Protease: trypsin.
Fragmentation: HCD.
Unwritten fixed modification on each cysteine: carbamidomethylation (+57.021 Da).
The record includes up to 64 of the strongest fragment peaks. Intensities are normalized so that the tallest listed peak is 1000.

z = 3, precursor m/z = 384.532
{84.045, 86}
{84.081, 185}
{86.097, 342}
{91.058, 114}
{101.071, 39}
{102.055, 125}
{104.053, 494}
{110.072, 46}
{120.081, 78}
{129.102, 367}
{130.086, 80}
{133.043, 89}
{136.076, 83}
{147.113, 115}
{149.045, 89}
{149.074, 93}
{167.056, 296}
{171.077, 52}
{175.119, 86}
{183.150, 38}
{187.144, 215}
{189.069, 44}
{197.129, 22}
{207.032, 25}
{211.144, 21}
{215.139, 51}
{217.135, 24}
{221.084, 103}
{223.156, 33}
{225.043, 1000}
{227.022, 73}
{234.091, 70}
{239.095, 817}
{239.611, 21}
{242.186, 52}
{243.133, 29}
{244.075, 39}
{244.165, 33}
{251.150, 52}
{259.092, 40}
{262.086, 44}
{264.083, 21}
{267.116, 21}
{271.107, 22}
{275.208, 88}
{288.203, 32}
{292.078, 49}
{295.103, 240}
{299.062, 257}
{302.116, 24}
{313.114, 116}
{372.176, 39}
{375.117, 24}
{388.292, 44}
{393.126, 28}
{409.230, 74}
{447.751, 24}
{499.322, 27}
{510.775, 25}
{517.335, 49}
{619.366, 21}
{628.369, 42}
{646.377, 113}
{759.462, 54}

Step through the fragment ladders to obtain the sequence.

The precursor appears at m/z 384.532 with charge 3+; its neutral mass is 1150.574 Da.

Starting from water plus a proton (19.018), the y series reads from the C-terminus:
y1 147.113: +128.095 = K
y2 275.208: +128.095 = K
y3 388.292: +113.084 = L/I
y4 517.335: +129.043 = E
y5 646.377: +129.042 = E
y6 759.462: +113.085 = L/I
Intact peptide (MH+) less the final y ion: 392.12 = residues left unassigned

With a proton (1.007) as the starting point, the b ladder from the N-terminus reads:
b2 292.078: +291.071 = tentatively C(+57.02) + M, order unknown
b3 393.126: +101.048 = T

These steps get as far as [291.071 Da]TLEELKK, leaving the gaps open. Any L could be I.

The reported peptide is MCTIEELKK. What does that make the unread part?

Gap 291.071 -> MC[Carbamidomethyl] (291.071)
Its calculated mass is 1150.573 Da, and the precursor gives 1150.574.

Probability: 0.99
Assignments:
147.113,y1+
275.208,y2+
388.292,y3+
517.335,y4+
646.377,y5+
759.462,y6+
510.775,y8++
292.078,b2+
393.126,b3+
129.102,y1-H2O+
130.086,y1-NH3+
499.322,y4-H2O+
628.369,y5-H2O+
375.117,b3-H2O+
264.083,a2+
372.176,int IEE
84.045,Imm-E-H2O
84.081,Imm-K-NH3
86.097,Imm-L/I
102.055,Imm-E
104.053,Imm-M
133.043,Imm-C(cam)